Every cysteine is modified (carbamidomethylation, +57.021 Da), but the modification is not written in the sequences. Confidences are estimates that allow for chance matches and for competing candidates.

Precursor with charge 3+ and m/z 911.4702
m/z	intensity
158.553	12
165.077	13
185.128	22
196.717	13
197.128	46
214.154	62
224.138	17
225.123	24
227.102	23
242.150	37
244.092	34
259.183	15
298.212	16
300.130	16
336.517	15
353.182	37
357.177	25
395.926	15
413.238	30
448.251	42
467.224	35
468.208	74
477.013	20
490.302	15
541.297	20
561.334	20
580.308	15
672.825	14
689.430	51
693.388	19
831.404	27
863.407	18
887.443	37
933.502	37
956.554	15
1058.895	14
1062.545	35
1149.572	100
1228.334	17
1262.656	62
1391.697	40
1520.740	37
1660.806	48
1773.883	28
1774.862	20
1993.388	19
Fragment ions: y4 at 448.25 | y5 at 561.33 | y6 at 689.43 | y8 at 933.50 | y9 at 1062.55 | y10 at 1149.57 | y11 at 1262.66 | y12 at 1391.70 | y13 at 1520.74 | b2 at 242.15 | y15-CH4SO at 1660.81 | y16-CH4SO at 1773.88 | b2-H2O at 224.14 | b2-NH3 at 225.12 | b3-NH3 at 353.18 | b4-H2O at 467.22 | b4-NH3 at 468.21 | b5-H2O at 580.31 | b6-H2O at 693.39 | a2 at 214.15 | internal IA at 185.13 | internal QD at 244.09 | internal IIA at 298.21 | internal LQD at 357.18 | internal DIIA at 413.24
Suggested sequence: QLQDIIAILGM(+15.99)EELSEEDKLSVSR
Confidence: 0.90
Mods: oxidation on M11 | Error: -2.3 ppm | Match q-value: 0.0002 | Protein match: ATP synthase subunit beta (atpD, A5FLS1)

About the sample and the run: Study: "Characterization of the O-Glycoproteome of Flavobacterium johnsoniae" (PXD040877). The sample is from Flavobacterium johnsoniae UW101. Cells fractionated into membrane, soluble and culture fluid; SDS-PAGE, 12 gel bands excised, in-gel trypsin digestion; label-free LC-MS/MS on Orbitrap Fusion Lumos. Sample conditions: strain: UW101; extract: SDS-PAGE gel bands, trypsin digest. The protease used was trypsin. Spectrometer: Orbitrap Fusion Lumos.